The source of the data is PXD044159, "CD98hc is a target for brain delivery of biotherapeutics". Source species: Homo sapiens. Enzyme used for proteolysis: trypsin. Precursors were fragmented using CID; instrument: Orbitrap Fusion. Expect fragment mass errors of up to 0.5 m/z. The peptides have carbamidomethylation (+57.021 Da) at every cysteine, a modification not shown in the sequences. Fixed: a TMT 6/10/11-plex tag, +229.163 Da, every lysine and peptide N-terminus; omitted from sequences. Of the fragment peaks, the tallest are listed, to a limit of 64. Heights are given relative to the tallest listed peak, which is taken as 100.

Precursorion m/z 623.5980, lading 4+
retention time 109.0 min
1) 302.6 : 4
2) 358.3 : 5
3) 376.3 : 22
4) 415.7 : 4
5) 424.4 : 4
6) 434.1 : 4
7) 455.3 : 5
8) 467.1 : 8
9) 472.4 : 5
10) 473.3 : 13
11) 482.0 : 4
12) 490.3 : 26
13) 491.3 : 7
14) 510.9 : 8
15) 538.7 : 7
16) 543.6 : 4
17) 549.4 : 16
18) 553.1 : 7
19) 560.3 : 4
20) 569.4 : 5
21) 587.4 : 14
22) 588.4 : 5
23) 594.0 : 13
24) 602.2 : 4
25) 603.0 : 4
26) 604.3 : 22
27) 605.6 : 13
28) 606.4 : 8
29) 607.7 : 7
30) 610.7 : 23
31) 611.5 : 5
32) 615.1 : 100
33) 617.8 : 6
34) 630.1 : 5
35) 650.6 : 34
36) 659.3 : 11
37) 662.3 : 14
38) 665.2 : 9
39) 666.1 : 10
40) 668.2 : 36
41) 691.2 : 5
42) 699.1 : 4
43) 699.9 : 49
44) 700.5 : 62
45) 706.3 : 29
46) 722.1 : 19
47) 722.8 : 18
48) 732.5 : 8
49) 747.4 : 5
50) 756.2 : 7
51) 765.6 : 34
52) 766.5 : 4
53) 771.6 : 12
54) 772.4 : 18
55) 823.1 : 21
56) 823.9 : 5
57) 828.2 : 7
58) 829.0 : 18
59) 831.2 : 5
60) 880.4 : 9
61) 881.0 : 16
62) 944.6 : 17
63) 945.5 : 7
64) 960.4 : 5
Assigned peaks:
- 376.3: y1
- 490.3: y2
- 604.3: y3
- 302.6: y3++
- 732.5: y4
- 587.4: b1
- 700.5: b2
- 594.0: b6++
- 650.6: b7++
- 699.9: b8++
- 765.6: b9++
- 880.4: b11++
- 358.3: y1-H2O
- 823.1: b10++ or y12-H2O++
- 944.6: b12++ or b4
- 491.3: y2 iso1
- 588.4: b1 iso1
Shortlist: {"KLEDEILVMDDQNNK": "99%"}
Modifications: only the fixed ones
Backbone bonds with an ion: 10 of 14
Species: Homo sapiens
Observed mass: 2490.363 Da
Order not shown by the fragments: E3-I6